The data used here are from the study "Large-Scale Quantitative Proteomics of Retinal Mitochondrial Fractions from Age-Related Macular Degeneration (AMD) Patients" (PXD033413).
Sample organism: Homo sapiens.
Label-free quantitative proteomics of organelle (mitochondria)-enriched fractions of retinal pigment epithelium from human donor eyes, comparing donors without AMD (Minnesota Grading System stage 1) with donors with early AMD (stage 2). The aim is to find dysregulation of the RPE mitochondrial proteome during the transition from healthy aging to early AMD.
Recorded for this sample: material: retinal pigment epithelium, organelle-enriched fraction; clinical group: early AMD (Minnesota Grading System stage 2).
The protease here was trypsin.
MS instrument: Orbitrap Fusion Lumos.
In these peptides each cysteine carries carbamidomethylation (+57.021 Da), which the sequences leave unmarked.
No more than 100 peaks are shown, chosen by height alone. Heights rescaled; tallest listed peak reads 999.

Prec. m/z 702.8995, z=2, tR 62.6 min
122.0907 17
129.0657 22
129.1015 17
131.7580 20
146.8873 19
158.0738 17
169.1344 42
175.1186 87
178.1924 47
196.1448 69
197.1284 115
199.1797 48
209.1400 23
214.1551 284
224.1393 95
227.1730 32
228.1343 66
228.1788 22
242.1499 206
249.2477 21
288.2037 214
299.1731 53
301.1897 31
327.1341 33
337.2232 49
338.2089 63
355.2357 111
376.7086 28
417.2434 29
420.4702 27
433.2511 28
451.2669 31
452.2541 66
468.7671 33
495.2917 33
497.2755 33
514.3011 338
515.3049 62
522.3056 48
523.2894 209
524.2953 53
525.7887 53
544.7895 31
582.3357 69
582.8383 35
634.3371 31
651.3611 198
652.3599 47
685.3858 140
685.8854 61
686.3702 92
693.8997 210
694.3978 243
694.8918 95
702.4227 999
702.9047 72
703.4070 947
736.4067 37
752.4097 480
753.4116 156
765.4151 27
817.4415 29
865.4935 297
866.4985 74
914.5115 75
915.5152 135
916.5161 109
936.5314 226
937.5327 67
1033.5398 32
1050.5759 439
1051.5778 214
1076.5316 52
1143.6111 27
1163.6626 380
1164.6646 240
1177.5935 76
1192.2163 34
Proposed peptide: QLLNAITHPEIR (0.99)
Modified residues: none; Molecular formula: C62H105N19O18; Theoretical neutral mass: 1403.7885 Da; Bonds covered: 10 of 11; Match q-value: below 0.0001; Protein: Dephospho-CoA kinase domain-containing protein (DCAKD, Q8WVC6); Neutral mass: 1403.784 Da; Order not shown by the fragments: Q1-L2
Labelled peaks: y1+ = 175.1186 | y2+ = 288.2037 | y3+ = 417.2434 | y4+ = 514.3011 | y5+ = 651.3611 | y6+ = 752.4097 | y6++ = 376.7086 | y7+ = 865.4935 | y7++ = 433.2511 | y8+ = 936.5314 | y8++ = 468.7671 | y9+ = 1050.5759 | y9++ = 525.7887 | y10+ = 1163.6626 | y10++ = 582.3357 | b2+ = 242.1499 | b3+ = 355.2357 | y4-NH3+ = 497.2755 | y5-NH3+ = 634.3371 | y9-NH3+ = 1033.5398 | b2-H2O+ = 224.1393 | b3-H2O+ = 337.2232 | b3-NH3+ = 338.2089 | b4-H2O+ = 451.2669 | b4-NH3+ = 452.2541 | b5-H2O+ = 522.3056 | b5-NH3+ = 523.2894 | a2+ = 214.1551 | p-H2O++ = 693.8997 | p-NH3++ = 694.3978 | p++ = 702.9047 | internal-LN = 228.1343 | internal-LNA = 299.1731 | y4+ isotope = 515.3049 | b5-NH3+ isotope = 524.2953 | y10++ isotope = 582.8383 | y5+ isotope = 652.3599 | y6+ isotope = 753.4116 | y7+ isotope = 866.4985 | y8+ isotope = 937.5327 | y9+ isotope = 1051.5778 | y10+ isotope = 1164.6646